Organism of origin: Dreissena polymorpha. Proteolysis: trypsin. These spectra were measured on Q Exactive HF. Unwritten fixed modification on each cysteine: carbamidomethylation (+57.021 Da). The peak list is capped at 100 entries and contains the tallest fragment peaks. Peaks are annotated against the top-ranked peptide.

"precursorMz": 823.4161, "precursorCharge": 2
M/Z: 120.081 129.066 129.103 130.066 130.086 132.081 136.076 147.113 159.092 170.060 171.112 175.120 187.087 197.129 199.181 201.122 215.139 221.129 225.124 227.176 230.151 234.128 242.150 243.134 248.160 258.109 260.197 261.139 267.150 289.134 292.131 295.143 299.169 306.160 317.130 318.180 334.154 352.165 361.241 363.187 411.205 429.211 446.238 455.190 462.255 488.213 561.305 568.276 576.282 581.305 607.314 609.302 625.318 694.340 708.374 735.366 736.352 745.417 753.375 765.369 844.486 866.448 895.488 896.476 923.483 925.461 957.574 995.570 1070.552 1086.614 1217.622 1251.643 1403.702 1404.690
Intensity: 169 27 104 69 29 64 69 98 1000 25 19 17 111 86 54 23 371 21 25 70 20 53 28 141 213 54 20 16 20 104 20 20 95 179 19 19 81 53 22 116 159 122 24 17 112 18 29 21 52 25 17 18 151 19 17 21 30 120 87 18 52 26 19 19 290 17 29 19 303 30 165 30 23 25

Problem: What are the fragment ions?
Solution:
147.113: y(1)
248.160: y(2)
363.187: y(3)
462.255: y(4)
625.318: y(5)
753.375: y(6)
923.483: y(8)
1070.552: y(9)
1217.622: y(10)
1403.702: y(11)
243.134: b(2)
429.211: b(3)
576.282: b(4)
129.103: y(1)-H2O
130.086: y(1)-NH3
230.151: y(2)-H2O
607.314: y(5)-H2O
735.366: y(6)-H2O
736.352: y(6)-NH3
225.124: b(2)-H2O
411.205: b(3)-H2O
215.139: a(2)
171.112: int(GL)
242.150: int(LQ)
267.150: int(FF-CO)
292.131: int(QY)
295.143: int(FF)
299.169: int(GLQ)
306.160: int(WF-CO)
318.180: int(FGL)
334.154: int(WF)
352.165: int(FFG)
446.238: int(FGLQ)
120.081: immonium F
136.076: immonium Y
159.092: immonium W

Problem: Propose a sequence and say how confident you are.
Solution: EIWFFGLQYVDTK
Estimated probability: 0.99

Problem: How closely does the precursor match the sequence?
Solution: Computed m/z 823.4167, giving -0.7 ppm error.

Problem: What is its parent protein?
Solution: FERM domain-containing protein (DPMN_055454, A0A9D4CQT9), residues 41 to 53.

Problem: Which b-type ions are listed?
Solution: b2, b3 and b4.

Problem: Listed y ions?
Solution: y1, y2, y3, y4, y5, y6, y8, y9, y10 and y11.